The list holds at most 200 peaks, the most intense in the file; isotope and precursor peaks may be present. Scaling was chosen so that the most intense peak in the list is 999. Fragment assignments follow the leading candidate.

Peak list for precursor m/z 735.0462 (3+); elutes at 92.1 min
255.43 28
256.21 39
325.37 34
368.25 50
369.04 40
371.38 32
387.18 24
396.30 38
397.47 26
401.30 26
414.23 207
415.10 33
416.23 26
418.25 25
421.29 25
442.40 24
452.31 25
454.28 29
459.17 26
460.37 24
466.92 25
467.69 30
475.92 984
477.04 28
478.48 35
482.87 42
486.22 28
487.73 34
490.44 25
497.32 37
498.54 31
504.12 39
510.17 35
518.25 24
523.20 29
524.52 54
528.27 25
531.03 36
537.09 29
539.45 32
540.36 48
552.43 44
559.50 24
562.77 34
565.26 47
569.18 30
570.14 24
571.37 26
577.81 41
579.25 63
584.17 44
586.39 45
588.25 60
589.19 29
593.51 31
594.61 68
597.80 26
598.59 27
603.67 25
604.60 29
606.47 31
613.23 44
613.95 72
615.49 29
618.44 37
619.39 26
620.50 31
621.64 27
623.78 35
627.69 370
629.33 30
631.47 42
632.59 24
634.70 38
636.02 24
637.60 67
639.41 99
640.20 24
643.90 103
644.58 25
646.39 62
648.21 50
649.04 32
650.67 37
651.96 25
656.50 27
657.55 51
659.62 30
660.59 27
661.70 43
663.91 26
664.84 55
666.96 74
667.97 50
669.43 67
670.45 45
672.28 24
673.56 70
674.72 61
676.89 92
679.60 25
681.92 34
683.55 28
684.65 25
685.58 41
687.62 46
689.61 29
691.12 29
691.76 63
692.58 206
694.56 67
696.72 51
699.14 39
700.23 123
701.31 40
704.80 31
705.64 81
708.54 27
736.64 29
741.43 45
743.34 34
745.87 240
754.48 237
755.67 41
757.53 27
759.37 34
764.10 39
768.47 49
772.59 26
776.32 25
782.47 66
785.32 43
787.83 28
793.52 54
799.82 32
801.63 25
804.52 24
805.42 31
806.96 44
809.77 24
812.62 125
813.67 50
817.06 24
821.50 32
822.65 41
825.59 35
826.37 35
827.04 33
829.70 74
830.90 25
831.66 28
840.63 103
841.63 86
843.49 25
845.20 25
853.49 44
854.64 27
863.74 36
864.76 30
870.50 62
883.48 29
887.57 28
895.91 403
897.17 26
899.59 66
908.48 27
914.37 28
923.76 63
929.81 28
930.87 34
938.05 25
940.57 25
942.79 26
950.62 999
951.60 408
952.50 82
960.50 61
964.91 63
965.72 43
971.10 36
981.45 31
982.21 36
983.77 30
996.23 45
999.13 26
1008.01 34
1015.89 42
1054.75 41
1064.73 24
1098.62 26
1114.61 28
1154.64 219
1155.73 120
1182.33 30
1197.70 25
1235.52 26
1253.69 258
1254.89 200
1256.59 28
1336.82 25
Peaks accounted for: 639.41 -> y5+; 853.49 -> y7+; 950.62 -> y8+; 475.92 -> y8++; 895.91 -> y17++; 414.23 -> b5+; 669.43 -> b8+; 782.47 -> b9+; 883.48 -> b10+; 1154.64 -> b13+; 1253.69 -> b14+; 627.69 -> b14++; 754.48 -> y6+ or a9+; 415.10 -> b5+ 13C; 854.64 -> y7+ 13C; 951.60 -> y8+ 13C; 1155.73 -> b13+ 13C; 1254.89 -> b14+ 13C
Top hit: AGGVEPGTLTVDGVPVDSYLTR [very likely]
Calculated mass: 2202.1168 Da
Error: -0.0 ppm
Matched intensity: 39%
Cleavages seen: 8 of 21
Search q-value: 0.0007
Observed mass: 2202.117 Da
Order not shown by the fragments: A1-E5, P6-T8, V11-G13, V16-D17, S18-R22

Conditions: Species in the dataset: Triticum aestivum and [Pennisetum] glaucum subsp. monodii. Sample conditions: extract: total protein, SDS-PAGE pre-fractionated, in-gel tryptic digest. The enzyme used for digestion was trypsin. Acquisition: CID on LTQ Orbitrap Elite. Fragment tolerance: 0.5 m/z.